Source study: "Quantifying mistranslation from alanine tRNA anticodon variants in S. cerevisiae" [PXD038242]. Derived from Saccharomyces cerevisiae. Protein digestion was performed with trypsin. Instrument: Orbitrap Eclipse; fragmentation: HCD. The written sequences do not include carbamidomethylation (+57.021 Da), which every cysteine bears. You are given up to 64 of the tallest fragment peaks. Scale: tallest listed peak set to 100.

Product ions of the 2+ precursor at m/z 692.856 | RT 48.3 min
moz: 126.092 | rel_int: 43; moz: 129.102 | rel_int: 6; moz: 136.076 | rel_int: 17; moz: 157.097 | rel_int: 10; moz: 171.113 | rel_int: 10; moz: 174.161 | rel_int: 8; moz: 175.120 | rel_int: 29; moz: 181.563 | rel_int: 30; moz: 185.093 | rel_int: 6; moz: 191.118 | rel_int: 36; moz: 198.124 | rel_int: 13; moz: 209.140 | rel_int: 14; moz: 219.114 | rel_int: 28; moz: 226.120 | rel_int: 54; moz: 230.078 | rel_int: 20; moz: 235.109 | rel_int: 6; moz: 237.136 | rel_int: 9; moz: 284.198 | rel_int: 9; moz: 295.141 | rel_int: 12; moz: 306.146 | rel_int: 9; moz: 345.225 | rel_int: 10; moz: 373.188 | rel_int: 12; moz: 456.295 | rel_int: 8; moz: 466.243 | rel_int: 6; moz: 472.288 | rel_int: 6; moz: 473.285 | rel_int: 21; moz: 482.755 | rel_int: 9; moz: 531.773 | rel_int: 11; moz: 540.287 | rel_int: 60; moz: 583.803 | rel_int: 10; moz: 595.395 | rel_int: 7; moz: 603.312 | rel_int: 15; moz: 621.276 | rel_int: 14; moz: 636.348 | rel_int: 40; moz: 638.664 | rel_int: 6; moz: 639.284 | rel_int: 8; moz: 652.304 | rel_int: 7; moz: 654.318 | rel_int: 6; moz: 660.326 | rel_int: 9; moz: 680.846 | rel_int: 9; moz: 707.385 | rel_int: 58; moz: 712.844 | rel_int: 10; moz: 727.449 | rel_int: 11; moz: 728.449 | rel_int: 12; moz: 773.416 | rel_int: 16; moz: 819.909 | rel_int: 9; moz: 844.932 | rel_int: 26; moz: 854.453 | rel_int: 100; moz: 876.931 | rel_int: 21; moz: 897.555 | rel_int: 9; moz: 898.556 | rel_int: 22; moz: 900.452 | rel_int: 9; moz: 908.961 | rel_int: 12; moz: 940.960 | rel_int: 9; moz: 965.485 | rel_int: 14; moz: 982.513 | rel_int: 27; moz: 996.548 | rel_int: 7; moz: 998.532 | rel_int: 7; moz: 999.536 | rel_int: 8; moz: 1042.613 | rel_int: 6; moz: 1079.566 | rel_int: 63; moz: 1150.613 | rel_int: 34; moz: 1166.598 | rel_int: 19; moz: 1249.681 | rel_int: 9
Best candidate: AFSPQFAYQK[Acetyl]R
Estimated probability: 0.99
Chemical formula: C65H93N17O17
Monoisotopic mass: 1383.6935 Da
Cleavages seen: 9 of 10
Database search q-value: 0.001
From protein: Protein FMP27, mitochondrial (FMP27, Q06179)
Residues: 1823-1833
Taxon: Saccharomyces cerevisiae
Peptide ends: one end was not made by the enzyme
Peaks accounted for: 175.12: y(1) +R, 345.23: y(2) +K[Acetyl], 473.29: y(3) +Q, 636.35: y(4) +Y, 707.39: y(5) +A, 854.45: y(6) +F, 982.51: y(7) +Q, 1079.57: y(8) +P, 540.29: y(8)++, 1166.60: y(9) +S, 583.80: y(9)++, 219.11: b(2) +AF, 306.15: b(3) +S, 965.49: y(7)-NH3, 531.77: y(8)-NH3++, 191.12: a(2), 157.10: SP-CO internal, 185.09: SP internal, 198.12: PQ-CO internal, 226.12: PQ internal, 235.11: FS internal, 373.19: PQF internal, 126.09: imm K(ac)-NH3, 136.08: imm Y